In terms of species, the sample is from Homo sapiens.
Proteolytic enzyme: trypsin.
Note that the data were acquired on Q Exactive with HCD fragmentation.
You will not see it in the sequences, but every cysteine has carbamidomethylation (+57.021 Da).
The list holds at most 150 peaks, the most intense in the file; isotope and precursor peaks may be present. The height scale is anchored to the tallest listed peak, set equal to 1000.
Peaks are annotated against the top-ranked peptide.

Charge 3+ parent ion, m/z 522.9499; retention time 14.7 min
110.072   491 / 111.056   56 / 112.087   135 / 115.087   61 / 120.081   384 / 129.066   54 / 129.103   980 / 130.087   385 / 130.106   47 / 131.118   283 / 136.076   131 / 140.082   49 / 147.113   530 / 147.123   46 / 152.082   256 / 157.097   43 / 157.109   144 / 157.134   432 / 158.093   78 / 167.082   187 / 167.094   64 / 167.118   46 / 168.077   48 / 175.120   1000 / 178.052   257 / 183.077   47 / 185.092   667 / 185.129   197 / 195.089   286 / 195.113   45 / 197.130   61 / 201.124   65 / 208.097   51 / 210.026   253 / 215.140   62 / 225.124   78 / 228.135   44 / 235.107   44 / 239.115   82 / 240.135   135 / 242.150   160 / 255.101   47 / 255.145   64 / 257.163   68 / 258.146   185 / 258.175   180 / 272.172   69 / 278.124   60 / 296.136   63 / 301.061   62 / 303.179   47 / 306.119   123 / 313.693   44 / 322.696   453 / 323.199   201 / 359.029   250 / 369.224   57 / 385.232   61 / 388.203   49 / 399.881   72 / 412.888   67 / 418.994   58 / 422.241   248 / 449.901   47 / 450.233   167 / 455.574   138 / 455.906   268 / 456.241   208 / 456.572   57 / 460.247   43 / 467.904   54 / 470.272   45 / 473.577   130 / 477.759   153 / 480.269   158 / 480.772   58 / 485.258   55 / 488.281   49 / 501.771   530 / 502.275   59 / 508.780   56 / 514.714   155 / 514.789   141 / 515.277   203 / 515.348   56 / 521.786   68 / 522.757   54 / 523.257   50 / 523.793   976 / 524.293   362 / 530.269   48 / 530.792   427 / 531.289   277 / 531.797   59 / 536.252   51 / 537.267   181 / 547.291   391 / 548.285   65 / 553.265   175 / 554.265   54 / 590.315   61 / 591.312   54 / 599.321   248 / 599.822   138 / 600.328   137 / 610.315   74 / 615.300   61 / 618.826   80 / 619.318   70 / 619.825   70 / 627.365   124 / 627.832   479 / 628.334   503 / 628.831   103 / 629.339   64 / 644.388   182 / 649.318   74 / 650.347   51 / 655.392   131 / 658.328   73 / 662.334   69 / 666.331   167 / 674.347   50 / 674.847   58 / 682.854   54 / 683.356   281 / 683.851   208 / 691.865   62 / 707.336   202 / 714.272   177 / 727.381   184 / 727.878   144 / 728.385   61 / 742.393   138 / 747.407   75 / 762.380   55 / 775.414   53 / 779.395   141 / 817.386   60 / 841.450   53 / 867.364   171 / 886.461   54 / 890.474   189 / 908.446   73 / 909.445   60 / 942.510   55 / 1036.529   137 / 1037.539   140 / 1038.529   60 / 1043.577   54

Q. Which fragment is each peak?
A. 175.120 -> y1, 628.334 -> y11 2+ M+1, 110.072 -> immonium H, 627.832 -> y11 2+, 322.696 -> y5 2+, 157.134 -> a2, 530.792 -> y9 2+, 683.356 -> y12-NH3 2+, 531.289 -> y9 2+ M+1, 599.321 -> y10 2+, 323.199 -> y5 2+ M+1, 185.129 -> b2, 727.381 -> y13 2+, 644.388 -> y5, 258.175 -> y4 2+, 480.269 -> y8 2+, 157.109 -> y1-H2O, 727.878 -> y13 2+ M+1, 742.393 -> y6-NH3, 599.822 -> y10 2+ M+1, 600.328 -> y10 2+ M+2, 112.087 -> immonium R-NH3, 627.365 -> y5-NH3, 628.831 -> y11 2+ M+2, 158.093 -> y1-NH3, 619.318 -> y11-NH3 2+, 619.825 -> y11-NH3 2+ M+1, 296.136 -> internal-GHT, 691.865 -> y12 2+, 385.232 -> y3-NH3, 728.385 -> y13 2+ M+2, 278.124 -> internal-GHT-H2O, 480.772 -> y8 2+ M+1, 515.348 -> y4, 942.510 -> y8-NH3, 485.258 -> y13 3+, 682.854 -> y12-H2O 2+, 841.450 -> y7-NH3, 167.118 -> b2-H2O, 470.272 -> internal-ELAR, 313.693 -> y5-H2O 2+

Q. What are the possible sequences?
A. LAQGHTTVDELARR (prob. 0.99)